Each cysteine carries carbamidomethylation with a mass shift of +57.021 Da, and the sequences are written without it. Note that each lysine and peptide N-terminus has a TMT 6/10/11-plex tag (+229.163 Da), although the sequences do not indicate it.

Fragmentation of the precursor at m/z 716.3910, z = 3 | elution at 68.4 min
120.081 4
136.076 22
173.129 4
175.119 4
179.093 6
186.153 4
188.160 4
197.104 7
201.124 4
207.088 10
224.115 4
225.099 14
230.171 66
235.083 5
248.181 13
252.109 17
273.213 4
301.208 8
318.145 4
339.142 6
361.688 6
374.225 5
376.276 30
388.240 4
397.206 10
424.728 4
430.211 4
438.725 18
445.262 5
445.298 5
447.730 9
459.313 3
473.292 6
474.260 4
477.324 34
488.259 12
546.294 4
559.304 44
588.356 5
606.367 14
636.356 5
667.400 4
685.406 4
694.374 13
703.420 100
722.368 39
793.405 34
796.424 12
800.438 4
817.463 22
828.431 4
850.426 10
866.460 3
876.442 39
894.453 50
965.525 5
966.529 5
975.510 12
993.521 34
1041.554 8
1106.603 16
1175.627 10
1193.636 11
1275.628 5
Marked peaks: 136.076 -> imm. Y, 173.129 -> int. TV-CO, 197.104 -> int. SH-CO, 201.124 -> int. TV, 207.088 -> int. SH-H2O, 224.115 -> int. HN-CO, 225.099 -> int. SH, 230.171 -> tag ion, 252.109 -> int. HN, 273.213 -> a1, 301.208 -> b1, 339.142 -> int. SHN, 376.276 -> y1, 388.240 -> b2, 445.262 -> b3, 459.313 -> y2-H2O, 477.324 -> y2, 559.304 -> b4, 588.356 -> y3-H2O, 606.367 -> y3, 685.406 -> y4-H2O, 694.374 -> a5, 703.420 -> y4, 722.368 -> b5, 793.405 -> b6, 800.438 -> y5-NH3, 817.463 -> y5, 866.460 -> a7, 876.442 -> b7-H2O, 894.453 -> b7, 965.525 -> a8, 966.529 -> a8 isotope, 975.510 -> b8-H2O, 993.521 -> b8, 1041.554 -> y7, 1106.603 -> b9, 1175.627 -> b10-H2O, 1193.636 -> b10
Candidates: {"ASGNYATVISHNPETK": "very high, 99%"}
PTMs: only the fixed ones
Calculated mass: 2146.1424 Da
Matched intensity: 81%
Bond coverage: 15 of 15
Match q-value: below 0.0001
Observed mass: 2146.151 Da

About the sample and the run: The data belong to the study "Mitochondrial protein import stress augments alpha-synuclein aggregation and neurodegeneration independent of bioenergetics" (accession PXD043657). Taxonomy: Mus musculus. Recorded for this sample: material: spinal cord, Triton X-100 insoluble fraction; extract: 0.5% Triton X-100 insoluble fraction. Enzyme: trypsin. Instrument for these spectra: Orbitrap Fusion Lumos.